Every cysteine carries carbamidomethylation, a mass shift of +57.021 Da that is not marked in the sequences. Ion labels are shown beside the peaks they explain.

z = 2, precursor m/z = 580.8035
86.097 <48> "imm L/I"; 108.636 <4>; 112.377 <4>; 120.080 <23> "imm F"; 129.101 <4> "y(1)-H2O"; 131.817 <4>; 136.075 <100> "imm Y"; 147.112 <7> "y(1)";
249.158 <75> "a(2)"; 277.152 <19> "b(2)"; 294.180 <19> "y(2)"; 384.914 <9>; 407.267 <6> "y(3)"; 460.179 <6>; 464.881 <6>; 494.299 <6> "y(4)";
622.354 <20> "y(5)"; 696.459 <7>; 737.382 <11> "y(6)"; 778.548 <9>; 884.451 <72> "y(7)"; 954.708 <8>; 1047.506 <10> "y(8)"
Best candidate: LYFDQSIFK [99%]
PTMs: none; Error: +0.9 ppm; Bonds covered: 8 of 8; Observed mass: 1159.592 Da

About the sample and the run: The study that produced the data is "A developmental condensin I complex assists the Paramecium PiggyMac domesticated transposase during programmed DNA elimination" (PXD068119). The sample originates from Paramecium tetraurelia. The study asks how the Paramecium PiggyMac (Pgm) domesticated transposase and its PgmL partners are targeted during programmed DNA elimination. Proximity labelling proteomes of Pgm and PgmL4a revealed condensin I subunits, and immunoprecipitations of a developmental condensin tested its physical links to the cleavage machinery. The protein sample was treated with trypsin for digestion. For these measurements the instrument was timsTOF Pro 2.